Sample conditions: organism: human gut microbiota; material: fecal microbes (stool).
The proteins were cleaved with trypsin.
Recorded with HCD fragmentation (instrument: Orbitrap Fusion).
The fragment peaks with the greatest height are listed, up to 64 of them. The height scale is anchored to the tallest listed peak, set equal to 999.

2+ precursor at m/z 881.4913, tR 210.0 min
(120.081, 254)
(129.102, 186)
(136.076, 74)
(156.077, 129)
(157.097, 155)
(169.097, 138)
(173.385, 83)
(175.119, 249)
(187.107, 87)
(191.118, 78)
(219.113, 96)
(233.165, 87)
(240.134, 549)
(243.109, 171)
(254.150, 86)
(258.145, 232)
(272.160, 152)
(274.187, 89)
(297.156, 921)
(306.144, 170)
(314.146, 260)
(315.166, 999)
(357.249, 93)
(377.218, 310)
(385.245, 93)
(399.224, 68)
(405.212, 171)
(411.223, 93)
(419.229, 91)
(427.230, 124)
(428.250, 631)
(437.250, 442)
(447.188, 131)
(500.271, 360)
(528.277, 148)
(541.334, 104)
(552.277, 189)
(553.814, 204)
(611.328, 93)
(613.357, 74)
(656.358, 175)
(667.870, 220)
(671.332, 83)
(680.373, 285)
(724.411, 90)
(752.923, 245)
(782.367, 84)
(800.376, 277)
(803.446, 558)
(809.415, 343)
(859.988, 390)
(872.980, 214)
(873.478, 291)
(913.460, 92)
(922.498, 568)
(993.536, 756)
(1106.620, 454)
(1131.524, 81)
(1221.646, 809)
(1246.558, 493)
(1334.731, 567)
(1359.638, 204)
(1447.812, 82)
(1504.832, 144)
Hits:
  (carb)-LTGLLDLALEKDYVR [high]
Molecular formula: C79H132N20O25; Error: +0.5 ppm; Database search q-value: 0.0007; Residues the ladder does not order: none
Fragment matches: 129.10 is a1, 136.08 is Imm-Y, 157.10 is b1, 175.12 is y1, 240.13 is b2-18, 254.15 is int TGL-18, 258.15 is b2, 272.16 is int TGL, 274.19 is y2, 297.16 is b3-18, 315.17 is b3, 385.25 is int TGLL, 399.22 is int GLLD, 428.25 is b4, 437.25 is y3, 541.33 is b5, 552.28 is y4, 553.81 is y9(2+), 611.33 is y10(2+), 656.36 is b6, 667.87 is y11(2+), 680.37 is y5, 724.41 is y12(2+), 752.92 is y13(2+), 803.45 is y14(2+), 809.42 is y6, 872.98 is p-17(2+), 873.48 is p-17(2+) M+1, 922.50 is y7, 993.54 is y8, 1106.62 is y9, 1221.65 is y10, 1334.73 is y11, 1447.81 is y12, 1504.83 is y13